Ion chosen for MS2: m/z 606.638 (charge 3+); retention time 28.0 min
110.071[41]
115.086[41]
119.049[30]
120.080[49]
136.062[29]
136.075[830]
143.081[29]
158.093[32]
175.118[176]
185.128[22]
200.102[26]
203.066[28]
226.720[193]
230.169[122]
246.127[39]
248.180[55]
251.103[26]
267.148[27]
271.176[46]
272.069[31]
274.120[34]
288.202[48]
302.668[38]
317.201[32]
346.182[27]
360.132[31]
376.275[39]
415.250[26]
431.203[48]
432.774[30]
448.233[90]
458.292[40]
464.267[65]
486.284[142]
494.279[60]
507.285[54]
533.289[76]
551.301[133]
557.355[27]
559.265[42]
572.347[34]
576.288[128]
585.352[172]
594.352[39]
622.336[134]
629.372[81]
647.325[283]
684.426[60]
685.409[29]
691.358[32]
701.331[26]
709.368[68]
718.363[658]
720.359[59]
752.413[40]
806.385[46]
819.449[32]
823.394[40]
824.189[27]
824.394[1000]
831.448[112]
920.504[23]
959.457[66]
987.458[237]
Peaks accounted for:
* 115.086 = internal-AA-CO
* 120.080 = Imm-F
* 136.075 = Imm-Y
* 143.081 = internal-AA
* 158.093 = y1-NH3
* 175.118 = y1
* 185.128 = internal-IA
* 200.102 = internal-AQ
* 203.066 = internal-SD
* 230.169 = intact tag
* 246.127 = internal-C[+57.0215]L-CO
* 271.176 = y2-NH3
* 274.120 = internal-C[+57.0215]L
* 288.202 = y2
* 317.201 = b1
* 360.132 = internal-AQC[+57.0215]
* 431.203 = y3-NH3
* 448.233 = y3
* 464.267 = b2
* 533.289 = b3-H2O
* 551.301 = b3
* 559.265 = y4-NH3
* 576.288 = y4
* 622.336 = b4
* 647.325 = y5
* 691.358 = b5-H2O
* 701.331 = y6-NH3
* 709.368 = b5
* 718.363 = y6
* 806.385 = b6-H2O
* 824.394 = b6
* 831.448 = y7
* 959.457 = a7
* 987.458 = b7
Sequence: [+229.1629]-SFSASDYIAAQC[+57.0215]LR - confident, 99%
Calculated mass: 1816.8981 Da | Share of listed intensity explained: 76% | Precursor neutral mass: 1816.892 Da | Order not fixed by the main ion series: none

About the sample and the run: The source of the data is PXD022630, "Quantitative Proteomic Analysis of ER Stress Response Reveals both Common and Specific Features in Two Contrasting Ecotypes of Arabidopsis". Derived from Arabidopsis thaliana. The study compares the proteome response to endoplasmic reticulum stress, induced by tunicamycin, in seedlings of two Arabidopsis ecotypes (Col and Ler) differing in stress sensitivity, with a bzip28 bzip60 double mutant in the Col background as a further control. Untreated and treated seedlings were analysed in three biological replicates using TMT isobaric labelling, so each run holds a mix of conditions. Experimental condition: material: whole seedlings. Proteins were subjected to digestion with trypsin. Acquired on Q Exactive with HCD.